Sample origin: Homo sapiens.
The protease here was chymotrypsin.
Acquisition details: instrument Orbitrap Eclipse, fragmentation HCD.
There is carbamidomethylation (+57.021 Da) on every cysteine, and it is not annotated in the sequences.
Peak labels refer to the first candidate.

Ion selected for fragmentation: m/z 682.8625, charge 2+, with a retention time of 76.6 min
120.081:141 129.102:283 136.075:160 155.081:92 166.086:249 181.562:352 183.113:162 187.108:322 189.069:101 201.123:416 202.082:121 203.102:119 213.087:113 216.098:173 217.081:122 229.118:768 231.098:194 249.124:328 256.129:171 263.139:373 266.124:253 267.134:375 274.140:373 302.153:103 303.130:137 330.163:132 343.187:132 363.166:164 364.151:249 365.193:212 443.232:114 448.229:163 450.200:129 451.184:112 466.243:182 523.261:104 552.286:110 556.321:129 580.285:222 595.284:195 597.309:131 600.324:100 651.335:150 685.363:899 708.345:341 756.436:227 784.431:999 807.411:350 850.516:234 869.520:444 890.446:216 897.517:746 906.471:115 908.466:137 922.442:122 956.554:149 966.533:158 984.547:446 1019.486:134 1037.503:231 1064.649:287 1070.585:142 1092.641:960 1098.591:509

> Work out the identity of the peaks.
166.086 y1 | 267.134 y2 | 443.232 b4 | 556.321 b5 | 685.363 b6 | 343.187 b6²⁺ | 784.431 b7 | 897.517 b8 | 984.547 b9 | 1098.591 b10 | 600.324 b11²⁺ | 249.124 y2-H2O | 363.166 y3-H2O | 364.151 y3-NH3 | 450.200 y4-H2O | 451.184 y4-NH3 | 966.533 b9-H2O | 756.436 a7 | 869.520 a8 | 956.554 a9 | 303.130 internal SNT | 120.081 immonium F

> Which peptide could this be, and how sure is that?
RATNIEVLSNTF [99%]

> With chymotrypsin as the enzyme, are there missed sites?
The sequence shows 1: after L8.

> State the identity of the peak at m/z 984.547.
The m/z 984.547 peak is b9, meaning the first 9 residues (RATNIEVLS), charge 1+.

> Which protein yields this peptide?
Cold shock domain-containing protein E1 (CSDE1, O75534), residues 330 to 341.

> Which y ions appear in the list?
y1 and y2.